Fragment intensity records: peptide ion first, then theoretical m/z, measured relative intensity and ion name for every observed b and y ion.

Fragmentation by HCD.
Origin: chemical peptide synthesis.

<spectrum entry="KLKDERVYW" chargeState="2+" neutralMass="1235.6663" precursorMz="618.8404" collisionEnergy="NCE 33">
<mz_array>205.097 242.186 368.160 370.281 385.730 435.264 485.308 498.251 516.795 554.793 623.330 752.373 770.452 867.400 869.520 995.495 1032.584 1108.579</mz_array>
<intensity_array>382 323 176 59 59 59 88 470 323 147 118 852 59 646 29 999 59 587</intensity_array>
<ann>"y1" "b2" "y2" "b3" "b6(2+)" "b7(2+)" "b4" "y7(2+)" "b8(2+)" "y8(2+)" "y4" "y5" "b6" "y6" "b7" "y7" "b8" "y8"</ann>
</spectrum>

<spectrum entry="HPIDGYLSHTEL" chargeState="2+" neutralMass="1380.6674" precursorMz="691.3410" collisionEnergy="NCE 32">
<mz_array>132.102 235.119 499.251 510.749 561.272 586.283 622.812 625.794 796.399 883.431 919.452 1034.479 1147.563 1244.616</mz_array>
<intensity_array>140 999 170 200 290 180 140 360 180 500 160 290 240 310</intensity_array>
<ann>"y1" "b2" "y4" "b9(2+)" "b10(2+)" "y5" "y11(2+)" "b11(2+)" "b7" "b8" "y8" "y9" "y10" "y11"</ann>
</spectrum>

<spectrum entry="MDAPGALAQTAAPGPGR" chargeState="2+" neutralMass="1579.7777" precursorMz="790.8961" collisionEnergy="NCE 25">
<mz_array>175.119 247.075 318.112 329.193 386.215 472.186 483.267 543.223 554.305 555.307 625.342 632.344 656.307 667.862 726.389 727.344 854.448 855.403 925.485 956.451 1027.488 1038.569 1098.525 1109.606 1166.628 1263.680</mz_array>
<intensity_array>10 60 60 20 20 20 539 50 180 30 100 999 90 220 140 50 170 20 290 20 50 150 110 30 50 70</intensity_array>
<ann>"y1" "b2" "b3" "y3" "y4" "b5" "y5" "b6" "y6" "y12(2+)" "y7" "y14(2+)" "b7" "y15(2+)" "y8" "b8" "y9" "b9" "y10" "b10" "b11" "y11" "b12" "y12" "y13" "y14"</ann>
</spectrum>

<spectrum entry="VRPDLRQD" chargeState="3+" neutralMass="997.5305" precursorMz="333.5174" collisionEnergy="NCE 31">
<mz_array>134.045 256.177 418.204 450.238 468.257 531.289 646.315</mz_array>
<intensity_array>250 482 392 214 999 535 285</intensity_array>
<ann>"y1" "b2" "y3" "y7(2+)" "b4" "y4" "y5"</ann>
</spectrum>

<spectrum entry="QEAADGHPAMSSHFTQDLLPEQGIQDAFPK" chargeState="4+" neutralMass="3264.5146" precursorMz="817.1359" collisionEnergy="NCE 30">
<mz_array>147.113 244.166 258.108 329.146 391.234 462.271 502.264 515.210 577.298 604.253 615.312 660.275 671.854 705.357 709.290 733.810 784.333 818.441 848.363 875.462 905.876 962.418 1003.521 1018.960 1132.563 1229.616 1230.597 1342.700</mz_array>
<intensity_array>100 771 157 43 157 228 29 57 128 214 999 29 71 328 171 29 86 200 86 528 771 585 257 300 185 956 585 29</intensity_array>
<ann>"y1" "y2" "b2" "b3" "y3" "y4" "y9(2+)" "b5" "y5" "b17(3+)" "y11(2+)" "b13(2+)" "y12(2+)" "y6" "b7" "b14(2+)" "b15(2+)" "y7" "b16(2+)" "y8" "b17(2+)" "b18(2+)" "y9" "b19(2+)" "y10" "y11" "y22(2+)" "y12"</ann>
</spectrum>

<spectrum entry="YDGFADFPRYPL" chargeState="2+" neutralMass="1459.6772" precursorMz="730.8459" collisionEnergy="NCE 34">
<mz_array>132.102 229.155 279.098 336.119 392.218 483.187 548.319 645.372 792.440 907.467 978.504 1069.474 1125.573 1182.594 1297.621</mz_array>
<intensity_array>140 320 559 599 70 30 100 869 999 480 679 70 90 310 140</intensity_array>
<ann>"y1" "y2" "b2" "b3" "y3" "b4" "y4" "y5" "y6" "y7" "y8" "b9" "y9" "y10" "y11"</ann>
</spectrum>

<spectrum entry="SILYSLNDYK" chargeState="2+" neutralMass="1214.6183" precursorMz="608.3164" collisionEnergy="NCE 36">
<mz_array>147.113 201.123 310.176 314.207 425.203 477.271 539.246 652.330 739.362 902.425 1015.509</mz_array>
<intensity_array>150 999 639 190 170 10 280 200 689 599 380</intensity_array>
<ann>"y1" "b2" "y2" "b3" "y3" "b4" "y4" "y5" "y6" "y7" "y8"</ann>
</spectrum>

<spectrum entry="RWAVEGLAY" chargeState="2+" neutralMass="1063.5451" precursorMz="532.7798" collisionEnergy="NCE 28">
<mz_array>182.081 253.118 321.672 350.182 406.724 414.225 442.243 513.293 642.336 699.357 812.441 883.478</mz_array>
<intensity_array>759 490 10 100 100 20 30 60 90 529 999 849</intensity_array>
<ann>"y1" "y2" "b5(2+)" "b6(2+)" "b7(2+)" "b3" "b8(2+)" "b4" "b5" "b6" "b7" "b8"</ann>
</spectrum>

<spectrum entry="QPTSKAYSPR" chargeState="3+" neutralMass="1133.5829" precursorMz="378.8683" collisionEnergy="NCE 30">
<mz_array>136.589 175.119 226.119 261.637 272.172 297.156 359.204 361.203 404.719 455.243 503.769 522.267 593.304 721.399 808.431</mz_array>
<intensity_array>20 340 20 30 410 10 769 130 110 120 20 999 829 100 20</intensity_array>
<ann>"y2(2+)" "y1" "b2" "y4(2+)" "y2" "y5(2+)" "y3" "y6(2+)" "y7(2+)" "y8(2+)" "y9(2+)" "y4" "y5" "y6" "y7"</ann>
</spectrum>

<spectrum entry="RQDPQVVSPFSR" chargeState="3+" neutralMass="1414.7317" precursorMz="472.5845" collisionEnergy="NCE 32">
<mz_array>175.119 249.127 253.640 262.151 285.167 297.156 313.156 362.690 400.194 409.219 455.741 497.247 506.272 593.304 625.305 692.373 724.374 791.441 823.442 910.474</mz_array>
<intensity_array>120 40 240 50 40 60 120 60 719 120 20 90 549 899 999 599 450 210 40 20</intensity_array>
<ann>"y1" "b4(2+)" "y4(2+)" "y2" "b2" "y5(2+)" "b5(2+)" "b6(2+)" "b3" "y3" "b8(2+)" "b4" "y4" "y5" "b5" "y6" "b6" "y7" "b7" "b8"</ann>
</spectrum>

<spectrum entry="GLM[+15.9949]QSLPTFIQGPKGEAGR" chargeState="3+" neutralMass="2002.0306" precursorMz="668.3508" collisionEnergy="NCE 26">
<mz_array>171.113 303.178 318.148 386.209 446.207 506.780 533.239 580.315 630.838 646.323 679.365 714.389 735.907 771.411 779.423 843.452 899.469 916.970 1012.553 1357.722</mz_array>
<intensity_array>30 10 100 10 30 20 50 30 20 50 999 20 290 80 370 270 30 30 10 20</intensity_array>
<ann>"b2" "y3" "b3" "y8(2+)" "b4" "y10(2+)" "b5" "y11(2+)" "y12(2+)" "b6" "y13(2+)" "y7" "y14(2+)" "y8" "y15(2+)" "y16(2+)" "y9" "y17(2+)" "y10" "y13"</ann>
</spectrum>

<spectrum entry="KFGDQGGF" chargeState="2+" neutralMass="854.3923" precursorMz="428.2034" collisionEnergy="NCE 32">
<mz_array>166.086 223.108 276.171 280.129 288.642 317.153 333.192 448.219 576.278 633.299 690.321</mz_array>
<intensity_array>999 250 40 30 60 20 40 120 40 60 130</intensity_array>
<ann>"y1" "y2" "b2" "y3" "b5(2+)" "b6(2+)" "b3" "b4" "b5" "b6" "b7"</ann>
</spectrum>

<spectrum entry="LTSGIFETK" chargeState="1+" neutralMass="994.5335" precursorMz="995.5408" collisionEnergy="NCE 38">
<mz_array>147.113 215.139 248.160 359.193 377.203 472.277 524.271 781.409</mz_array>
<intensity_array>270 310 769 999 190 70 390 110</intensity_array>
<ann>"y1" "b2" "y2" "b4" "y3" "b5" "y4" "y7"</ann>
</spectrum>